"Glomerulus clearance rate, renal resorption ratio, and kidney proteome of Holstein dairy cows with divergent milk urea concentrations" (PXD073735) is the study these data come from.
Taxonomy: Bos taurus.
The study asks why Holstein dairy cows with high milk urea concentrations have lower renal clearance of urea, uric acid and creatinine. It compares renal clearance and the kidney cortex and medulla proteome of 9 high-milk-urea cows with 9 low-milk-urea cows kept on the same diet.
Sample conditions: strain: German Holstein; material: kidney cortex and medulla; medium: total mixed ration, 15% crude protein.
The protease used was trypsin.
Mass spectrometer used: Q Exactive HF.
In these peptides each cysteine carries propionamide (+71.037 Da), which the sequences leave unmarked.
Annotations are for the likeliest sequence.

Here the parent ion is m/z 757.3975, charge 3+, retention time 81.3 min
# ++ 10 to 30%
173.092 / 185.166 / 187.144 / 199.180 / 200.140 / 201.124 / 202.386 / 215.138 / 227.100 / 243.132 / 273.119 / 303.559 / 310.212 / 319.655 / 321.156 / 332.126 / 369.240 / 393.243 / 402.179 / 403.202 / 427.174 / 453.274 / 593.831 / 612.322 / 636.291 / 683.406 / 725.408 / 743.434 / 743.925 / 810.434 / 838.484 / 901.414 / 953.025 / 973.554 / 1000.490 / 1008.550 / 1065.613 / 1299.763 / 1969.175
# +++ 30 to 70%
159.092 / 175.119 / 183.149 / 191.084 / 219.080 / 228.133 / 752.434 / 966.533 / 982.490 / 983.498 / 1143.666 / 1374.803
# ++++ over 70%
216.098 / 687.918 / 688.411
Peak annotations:
  175.12 y1
  612.32 y5
  725.41 y6
  838.48 y7
  966.53 y8
  1065.61 y9
  1374.80 y12
  687.92 y12^2+
  752.43 y13^2+
  953.03 y16^2+
  219.08 b2
  743.43 y13-H2O^2+
  743.93 y13-NH3^2+
  191.08 a2
  310.21 int(PVL)
  402.18 int(CNL)
Top candidate: SMFCNLEPVLVQLIHSVNR
Probability correct: 0.99
Modifications: only the fixed ones
Molecular formula: C100H164N28O28S2
Calculated mass: 2269.1711 Da
Mass error: -0.2 ppm
Share of listed intensity explained: 35%
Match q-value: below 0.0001
Protein match: VPS35 endosomal protein-sorting factor-like (VPS35L, A0ABI0NJF3)
Residues: 662-680
Species: Bos taurus
Measured neutral mass: 2269.171 Da
Order taken from the database: S1-M2, C4-L6, P8-L10, H15-N18